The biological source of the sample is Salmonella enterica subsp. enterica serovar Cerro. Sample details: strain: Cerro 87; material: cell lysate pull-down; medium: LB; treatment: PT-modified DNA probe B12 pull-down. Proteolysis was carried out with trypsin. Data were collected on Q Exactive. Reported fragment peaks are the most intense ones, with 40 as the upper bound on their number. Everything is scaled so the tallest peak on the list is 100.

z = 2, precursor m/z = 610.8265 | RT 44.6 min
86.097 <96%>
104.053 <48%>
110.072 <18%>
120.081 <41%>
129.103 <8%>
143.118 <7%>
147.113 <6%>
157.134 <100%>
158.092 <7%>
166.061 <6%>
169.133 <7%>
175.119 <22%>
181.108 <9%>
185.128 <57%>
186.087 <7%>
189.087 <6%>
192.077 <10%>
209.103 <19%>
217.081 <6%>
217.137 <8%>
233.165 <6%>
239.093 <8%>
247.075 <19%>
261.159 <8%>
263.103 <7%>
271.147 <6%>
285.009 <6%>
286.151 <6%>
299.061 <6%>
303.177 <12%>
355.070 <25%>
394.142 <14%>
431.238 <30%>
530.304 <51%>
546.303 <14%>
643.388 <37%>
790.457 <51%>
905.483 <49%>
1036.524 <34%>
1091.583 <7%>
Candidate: ALMDFLVQQR (confidence 99%)
Monoisotopic mass: 1219.6383 Da | Explained intensity: 79% | Bond coverage: 8 of 9 | From protein: Adenosine deaminase (add, A0A2T9QEL5) | Taxon: Salmonella enterica | Residues whose order the peaks leave open: A1-L2
Peak identities: imm(L/I) 86.097, imm(M) 104.053, imm(F) 120.081, a2 157.134, y1-NH3 158.092, y1 175.119, b2 185.128, internal FL-CO 233.165, internal MD 247.075, internal FL 261.159, internal DF 263.103, y2-NH3 286.151, y2 303.177, internal MDF 394.142, y3 431.238, y4 530.304, y5 643.388, y6 790.457, y7 905.483, y8 1036.524